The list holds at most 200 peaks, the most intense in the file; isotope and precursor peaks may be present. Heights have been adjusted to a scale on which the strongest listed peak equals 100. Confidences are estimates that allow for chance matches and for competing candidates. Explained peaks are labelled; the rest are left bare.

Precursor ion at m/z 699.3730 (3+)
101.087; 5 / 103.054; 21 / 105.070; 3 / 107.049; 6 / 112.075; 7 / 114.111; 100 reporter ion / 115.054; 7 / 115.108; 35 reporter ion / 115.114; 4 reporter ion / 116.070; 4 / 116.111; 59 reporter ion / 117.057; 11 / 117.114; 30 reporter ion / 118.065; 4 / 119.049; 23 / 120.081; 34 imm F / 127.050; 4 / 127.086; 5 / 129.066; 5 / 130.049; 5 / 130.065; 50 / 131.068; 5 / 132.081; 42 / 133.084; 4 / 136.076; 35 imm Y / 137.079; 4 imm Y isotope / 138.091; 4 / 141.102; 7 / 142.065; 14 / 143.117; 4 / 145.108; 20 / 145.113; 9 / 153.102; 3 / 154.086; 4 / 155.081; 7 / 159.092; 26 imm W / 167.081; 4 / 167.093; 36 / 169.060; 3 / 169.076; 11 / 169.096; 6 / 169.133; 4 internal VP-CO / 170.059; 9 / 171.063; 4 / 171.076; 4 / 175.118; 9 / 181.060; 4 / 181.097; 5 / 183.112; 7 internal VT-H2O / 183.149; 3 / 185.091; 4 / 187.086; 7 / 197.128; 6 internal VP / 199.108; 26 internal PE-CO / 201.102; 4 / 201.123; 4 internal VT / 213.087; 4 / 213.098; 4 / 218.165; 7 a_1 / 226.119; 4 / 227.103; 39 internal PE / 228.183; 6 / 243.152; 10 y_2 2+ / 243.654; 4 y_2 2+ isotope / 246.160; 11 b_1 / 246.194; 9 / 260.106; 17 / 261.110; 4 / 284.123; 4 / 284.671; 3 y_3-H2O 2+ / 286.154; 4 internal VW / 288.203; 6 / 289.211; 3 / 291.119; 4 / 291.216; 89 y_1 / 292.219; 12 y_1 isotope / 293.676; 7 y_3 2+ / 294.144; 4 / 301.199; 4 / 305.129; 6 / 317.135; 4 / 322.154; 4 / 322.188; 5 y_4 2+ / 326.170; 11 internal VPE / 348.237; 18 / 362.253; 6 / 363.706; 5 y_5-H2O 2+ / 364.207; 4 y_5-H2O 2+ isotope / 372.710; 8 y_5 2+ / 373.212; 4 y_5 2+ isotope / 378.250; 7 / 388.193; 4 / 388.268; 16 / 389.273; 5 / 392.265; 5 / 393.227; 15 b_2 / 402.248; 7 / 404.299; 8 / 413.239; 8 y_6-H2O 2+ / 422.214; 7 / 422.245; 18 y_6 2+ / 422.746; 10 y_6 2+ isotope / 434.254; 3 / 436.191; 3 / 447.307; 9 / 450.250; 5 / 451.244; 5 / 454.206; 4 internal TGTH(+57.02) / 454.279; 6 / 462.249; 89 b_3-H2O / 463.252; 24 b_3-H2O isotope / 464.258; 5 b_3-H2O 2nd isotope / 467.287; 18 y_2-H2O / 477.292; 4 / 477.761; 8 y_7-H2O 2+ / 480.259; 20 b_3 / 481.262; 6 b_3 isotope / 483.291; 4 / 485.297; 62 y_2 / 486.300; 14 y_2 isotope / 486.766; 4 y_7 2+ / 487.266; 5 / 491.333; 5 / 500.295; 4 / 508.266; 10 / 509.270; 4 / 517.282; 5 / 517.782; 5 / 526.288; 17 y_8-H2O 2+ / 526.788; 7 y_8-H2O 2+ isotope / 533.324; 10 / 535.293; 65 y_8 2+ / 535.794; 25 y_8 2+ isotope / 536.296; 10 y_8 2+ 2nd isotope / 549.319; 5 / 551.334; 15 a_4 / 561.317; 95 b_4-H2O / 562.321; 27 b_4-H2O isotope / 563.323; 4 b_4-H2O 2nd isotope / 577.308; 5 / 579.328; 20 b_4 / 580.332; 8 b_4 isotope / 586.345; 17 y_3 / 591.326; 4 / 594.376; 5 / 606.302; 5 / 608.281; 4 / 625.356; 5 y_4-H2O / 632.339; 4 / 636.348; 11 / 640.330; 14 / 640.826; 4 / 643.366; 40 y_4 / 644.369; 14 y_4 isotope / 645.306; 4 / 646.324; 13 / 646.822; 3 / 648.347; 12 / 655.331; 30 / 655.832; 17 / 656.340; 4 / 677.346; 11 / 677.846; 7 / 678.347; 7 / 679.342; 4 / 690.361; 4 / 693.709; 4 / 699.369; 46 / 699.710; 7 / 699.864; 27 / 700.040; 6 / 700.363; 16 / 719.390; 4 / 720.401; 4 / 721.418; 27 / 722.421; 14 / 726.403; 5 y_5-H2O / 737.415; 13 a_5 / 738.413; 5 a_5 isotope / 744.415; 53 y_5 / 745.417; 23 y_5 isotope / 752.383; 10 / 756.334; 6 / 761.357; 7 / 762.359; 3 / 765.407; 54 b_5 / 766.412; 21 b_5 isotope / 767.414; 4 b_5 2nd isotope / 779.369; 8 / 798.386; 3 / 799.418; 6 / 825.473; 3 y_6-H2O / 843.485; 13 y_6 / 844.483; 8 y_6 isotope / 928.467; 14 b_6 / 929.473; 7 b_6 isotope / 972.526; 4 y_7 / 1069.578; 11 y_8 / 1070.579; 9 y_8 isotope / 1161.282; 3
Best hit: (+144.10)-TFSVWYVPEVTGTH(+57.02)K(+144.10)
How sure: 0.90
Mods: an iTRAQ 4-plex tag on the N-terminus, carbamidomethylation on H14 and an iTRAQ 4-plex tag on K15
Molecular formula: C93[13C]6H146N22[15N]2O26
Monoisotopic mass: 2095.0982 Da
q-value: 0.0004
Protein match: Filamin-A (FLNA, P21333)
Protein positions: 341-355
Measured neutral mass: 2095.097 Da
Order not shown by the fragments: none

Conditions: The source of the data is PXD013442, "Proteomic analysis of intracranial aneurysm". In terms of species, the sample is from Homo sapiens. The study examines the proteomic basis of intracranial aneurysm formation, rupture and subsequent cerebral vasospasm. Pooled brain vessel tissue and serum from three patient subgroups with intracranial aneurysm and a control group without cerebrovascular disorder were compared by iTRAQ labelling, with each run holding all four groups. Digestion: trypsin. How were the spectra acquired? On LTQ Orbitrap, using HCD.